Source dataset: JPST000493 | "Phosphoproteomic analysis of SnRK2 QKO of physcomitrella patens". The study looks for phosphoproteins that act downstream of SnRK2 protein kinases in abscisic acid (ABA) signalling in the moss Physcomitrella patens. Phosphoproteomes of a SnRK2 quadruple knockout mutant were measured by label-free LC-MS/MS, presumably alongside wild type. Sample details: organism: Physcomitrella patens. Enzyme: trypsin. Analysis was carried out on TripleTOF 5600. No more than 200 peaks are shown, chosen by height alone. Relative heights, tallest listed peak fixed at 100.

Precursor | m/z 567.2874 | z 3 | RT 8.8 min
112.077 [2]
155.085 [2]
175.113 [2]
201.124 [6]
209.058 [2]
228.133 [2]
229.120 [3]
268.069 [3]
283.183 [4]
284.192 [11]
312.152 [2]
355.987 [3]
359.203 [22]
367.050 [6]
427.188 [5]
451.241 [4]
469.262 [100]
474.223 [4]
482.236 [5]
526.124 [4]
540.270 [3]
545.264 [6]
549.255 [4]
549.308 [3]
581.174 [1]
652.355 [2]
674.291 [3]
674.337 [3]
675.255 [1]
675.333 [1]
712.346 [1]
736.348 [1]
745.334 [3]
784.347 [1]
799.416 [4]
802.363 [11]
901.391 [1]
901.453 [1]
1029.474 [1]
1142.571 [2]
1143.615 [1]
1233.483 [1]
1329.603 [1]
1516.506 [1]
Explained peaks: y3 359.203, y4 474.223, y5 545.264, y7 745.334, y8 802.363, y11 1029.474, y12 1142.571, b2 229.120, b8 799.416, y8-H2O 784.347, b4-H2O 427.188, b5-H2O 540.270, a2 201.124, internal GAV 228.133
Ranking:
* DIESILGAVGAEADPSR (confidence 0.99)
PTMs: none | Chemical formula: C71H118N20O28 | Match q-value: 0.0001 | Neutral mass: 1698.840 Da